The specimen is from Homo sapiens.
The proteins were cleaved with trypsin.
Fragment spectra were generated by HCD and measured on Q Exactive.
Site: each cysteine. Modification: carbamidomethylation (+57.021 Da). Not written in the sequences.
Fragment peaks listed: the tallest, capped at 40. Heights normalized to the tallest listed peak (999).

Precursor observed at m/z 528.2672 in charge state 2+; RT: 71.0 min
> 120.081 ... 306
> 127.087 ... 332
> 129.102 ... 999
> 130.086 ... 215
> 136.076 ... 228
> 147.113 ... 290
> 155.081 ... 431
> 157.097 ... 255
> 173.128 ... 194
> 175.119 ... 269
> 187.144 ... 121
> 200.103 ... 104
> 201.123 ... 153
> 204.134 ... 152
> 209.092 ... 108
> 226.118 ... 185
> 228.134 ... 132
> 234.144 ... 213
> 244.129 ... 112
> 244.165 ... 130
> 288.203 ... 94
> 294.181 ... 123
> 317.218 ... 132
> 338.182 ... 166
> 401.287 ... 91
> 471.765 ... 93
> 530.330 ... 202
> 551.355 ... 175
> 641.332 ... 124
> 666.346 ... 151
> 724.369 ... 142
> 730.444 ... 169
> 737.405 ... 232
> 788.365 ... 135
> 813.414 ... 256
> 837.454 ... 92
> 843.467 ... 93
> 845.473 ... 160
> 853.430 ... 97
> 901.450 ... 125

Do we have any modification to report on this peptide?
The answer is yes: oxidation on M4.

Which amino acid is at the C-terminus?
Lysine, symbol K.

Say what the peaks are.
147.113,y1 +K
234.144,y2 +S
641.332,y5 +MYI
788.365,y6 +M(ox)
901.450,y7 +L
155.081,b2 +GP
129.102,y1-H2O
130.086,y1-NH3
724.369,y6-CH4SO
837.454,y7-CH4SO
127.087,a2
136.076,immonium Y

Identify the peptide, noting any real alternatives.
GPLM(ox)MYISK [0.95]

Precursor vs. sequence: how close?
The expected m/z is 528.2668, making the error +0.7 ppm.

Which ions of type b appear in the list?
b2.

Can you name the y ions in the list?
y1, y2, y5, y6 and y7.

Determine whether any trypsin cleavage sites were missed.
The peptide contains none.